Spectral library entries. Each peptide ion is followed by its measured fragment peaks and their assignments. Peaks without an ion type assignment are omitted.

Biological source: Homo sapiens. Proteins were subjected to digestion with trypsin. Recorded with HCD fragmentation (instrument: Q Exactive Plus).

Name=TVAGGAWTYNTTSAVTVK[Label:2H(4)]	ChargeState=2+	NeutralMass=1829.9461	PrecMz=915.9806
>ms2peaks
(173.129 999) "a(2)"
(1188.643 910) "y(11)"
(1087.597 665) "y(10)"
(201.124 660) "b(2)"
(1374.720 598) "y(12)"
(924.535 362) "y(9)"
(439.230 324) "b(6)-18"
(159.092 312) "W immonium"
(351.256 301) "y(3)"
(1630.846 248) "y(16)"
(257.124 204) "internal-AGGA"
(368.194 195) "b(5)-18"
(1445.754 168) "y(13)"
(151.138 158) "y(1)"
(186.087 148) "internal-AGG"
(272.162 146) "b(3)"
(1502.781 144) "y(14)"
(709.440 143) "y(7)"
(810.480 140) "y(8)"
$$$$
Confidence: confident

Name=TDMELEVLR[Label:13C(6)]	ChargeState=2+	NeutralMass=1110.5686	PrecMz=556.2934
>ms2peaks
(635.419 999) "y(5)"
(895.506 847) "y(7)"
(217.082 807) "b(2)"
(764.463 768) "y(6)"
(522.333 467) "y(4)"
(189.088 440) "a(2)"
(181.139 350) "y(1)"
(1010.535 246) "y(8)"
(393.291 207) "y(3)"
(261.089 202) "internal-ME"
(294.223 143) "y(2)"
(746.454 123) "y(6)-18"
$$$$
Confidence: confident

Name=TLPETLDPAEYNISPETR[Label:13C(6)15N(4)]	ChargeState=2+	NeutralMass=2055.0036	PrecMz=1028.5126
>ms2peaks
(1286.627 999) "y(11)"
(556.262 504) "internal-PETLD"
(1401.655 297) "y(12)"
(227.103 295) "internal-PE"
(328.151 267) "internal-PET"
(187.144 204) "a(2)"
(599.302 191) "y(5)"
(921.947 177) "y(16)^2 isotope"
(512.271 148) "y(4)"
(989.496 142) "y(8)"
(921.444 129) "y(16)^2"
(1615.788 110) "y(14)"
(199.108 101) "internal-PE-28"
(310.140 97) "internal-PET-18"
(1514.737 95) "y(13)"
(826.426 84) "y(7)"
(286.175 78) "y(2)"
(1841.891 76) "y(16)"
(215.139 70) "b(2)"
(1118.539 64) "y(9)"
(441.238 61) "b(4)"
(1189.581 55) "y(10)"
(912.934 51) "y(16)-17^2"
(423.222 50) "b(4)-18"
(643.821 49) "y(11)^2"
(712.389 42) "y(6)"
(413.241 39) "a(4)"
(524.272 36) "b(5)-18"
(330.165 30) "internal-TLD"
(1269.611 29) "y(11)-17"
(185.127 27) "y(1)"
(1268.616 26) "y(11)-18"
(542.282 25) "b(5)"
(912.440 25) "y(16)-18^2"
$$$$
Confidence: confident